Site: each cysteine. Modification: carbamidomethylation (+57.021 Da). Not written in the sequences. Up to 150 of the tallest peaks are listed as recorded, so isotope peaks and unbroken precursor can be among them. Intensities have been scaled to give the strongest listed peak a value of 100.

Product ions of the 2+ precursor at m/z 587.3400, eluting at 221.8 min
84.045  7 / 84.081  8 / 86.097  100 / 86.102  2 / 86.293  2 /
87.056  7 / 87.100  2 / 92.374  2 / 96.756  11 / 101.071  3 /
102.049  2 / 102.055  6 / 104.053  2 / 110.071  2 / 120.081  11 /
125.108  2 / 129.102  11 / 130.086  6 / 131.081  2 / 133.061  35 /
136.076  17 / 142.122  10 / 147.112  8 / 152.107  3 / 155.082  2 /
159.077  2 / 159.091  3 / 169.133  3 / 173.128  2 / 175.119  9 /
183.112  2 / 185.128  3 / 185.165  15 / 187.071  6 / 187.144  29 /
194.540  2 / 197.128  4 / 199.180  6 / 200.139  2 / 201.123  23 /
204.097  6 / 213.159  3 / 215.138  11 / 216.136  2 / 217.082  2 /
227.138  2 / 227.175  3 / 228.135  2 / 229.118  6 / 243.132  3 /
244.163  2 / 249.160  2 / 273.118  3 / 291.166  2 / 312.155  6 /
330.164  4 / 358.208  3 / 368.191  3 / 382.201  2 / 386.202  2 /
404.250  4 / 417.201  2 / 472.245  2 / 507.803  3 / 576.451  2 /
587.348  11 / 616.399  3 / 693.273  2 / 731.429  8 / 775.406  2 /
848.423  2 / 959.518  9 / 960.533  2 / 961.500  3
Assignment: LTDLDVIIGSK
Probability correct: 0.99
Modifications: none | Calculated monoisotopic mass: 1172.6653 Da | Mass error: +0.2 ppm | Explained intensity: 42% | Bond coverage: 7 of 10 | Protein match: Uncharacterized protein (TRIADDRAFT_52509, B3RIS5) | Residues the ladder does not order: L1-T2, V6-I7, G9-S10
Peak annotations:
84.081  imm. K-NH3
86.097  imm. L/I
129.102  y(1)-H2O
130.086  y(1)-NH3
147.112  y(1)
187.144  a(2)
197.128  b(2)-H2O
215.138  b(2)
216.136  y(2)-H2O
291.166  y(3)
312.155  b(3)-H2O
330.164  b(3)
404.250  y(4)
616.399  y(6)
731.429  y(7)

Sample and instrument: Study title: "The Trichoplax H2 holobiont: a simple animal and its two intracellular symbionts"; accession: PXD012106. Species: Trichoplax sp. H2. Sample details: material: whole animals. The protease used was trypsin. The measurements used Q Exactive as the mass spectrometer and HCD for fragmentation.